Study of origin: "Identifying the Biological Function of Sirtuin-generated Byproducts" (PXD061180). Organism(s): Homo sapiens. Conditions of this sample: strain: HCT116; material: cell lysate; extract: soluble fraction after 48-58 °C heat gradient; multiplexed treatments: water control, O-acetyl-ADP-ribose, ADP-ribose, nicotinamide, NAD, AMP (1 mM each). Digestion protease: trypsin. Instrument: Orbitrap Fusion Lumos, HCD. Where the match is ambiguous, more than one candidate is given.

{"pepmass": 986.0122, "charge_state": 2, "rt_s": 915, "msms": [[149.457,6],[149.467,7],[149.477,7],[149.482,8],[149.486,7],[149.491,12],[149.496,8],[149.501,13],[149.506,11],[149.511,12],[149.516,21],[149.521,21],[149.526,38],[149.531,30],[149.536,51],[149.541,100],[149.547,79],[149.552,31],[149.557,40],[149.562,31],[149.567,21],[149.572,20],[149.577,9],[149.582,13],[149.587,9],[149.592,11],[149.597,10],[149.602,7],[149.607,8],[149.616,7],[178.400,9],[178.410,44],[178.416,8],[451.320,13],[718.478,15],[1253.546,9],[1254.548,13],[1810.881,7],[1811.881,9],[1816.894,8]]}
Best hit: [TMTpro]-EADESTGSGDGPIK[TMTpro]
Probability correct: 60%
Precursor neutral mass: 1970.010 Da
Ions assigned: 451.320: y1 | 718.478: y4 | 1253.546: b10 | 1254.548: b10 M+1